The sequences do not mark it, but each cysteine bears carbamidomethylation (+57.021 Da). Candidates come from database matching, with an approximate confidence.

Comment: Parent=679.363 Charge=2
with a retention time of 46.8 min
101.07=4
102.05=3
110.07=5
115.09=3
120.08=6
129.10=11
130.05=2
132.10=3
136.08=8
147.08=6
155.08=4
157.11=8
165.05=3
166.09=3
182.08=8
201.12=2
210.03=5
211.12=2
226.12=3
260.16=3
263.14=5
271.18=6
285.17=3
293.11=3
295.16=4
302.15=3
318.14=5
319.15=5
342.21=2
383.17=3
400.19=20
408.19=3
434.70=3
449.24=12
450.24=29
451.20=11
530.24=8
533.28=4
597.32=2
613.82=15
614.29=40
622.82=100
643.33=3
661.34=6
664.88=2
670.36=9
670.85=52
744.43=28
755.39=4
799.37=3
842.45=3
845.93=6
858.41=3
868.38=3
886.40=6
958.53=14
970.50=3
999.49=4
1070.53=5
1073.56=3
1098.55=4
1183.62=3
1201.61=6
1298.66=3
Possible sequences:
1. RQDVDNASLARL, 99%
Elemental formula: C55H96N20O20 | Protein's organism: Homo sapiens | Order taken from the database: V4-D5, N6-A7, A10-R11
Ion assignments: 101.07 [imm(Q)] | 132.10 [y1] | 201.12 [internal SL] | 271.18 [y2-NH3] | 285.17 [b2] | 342.21 [y3-NH3] | 383.17 [b3-NH3] | 400.19 [b3] | 434.70 [b8-H2O 2+] | 613.82 [b11 2+] | 614.29 [b5] | 670.36 [precursor-H2O 2+] | 670.85 [precursor-NH3 2+] | 744.43 [y7] | 799.37 [b7] | 858.41 [a8] | 868.38 [b8-H2O] | 886.40 [b8] | 958.53 [y9] | 999.49 [b9] | 1073.56 [y10] | 1201.61 [y11]

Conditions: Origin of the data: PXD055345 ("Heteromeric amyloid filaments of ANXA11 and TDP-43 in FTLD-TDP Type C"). The analysed material came from Homo sapiens. Sample details: material: prefrontal cortex, sarkosyl-insoluble filament extract; clinical group: FTLD-TDP type C; extract: sarkosyl-insoluble, chymotrypsin digest; fraction: 1. Digest: chymotrypsin. The mass spectrometer used was Q Exactive Plus, with HCD as the fragmentation method.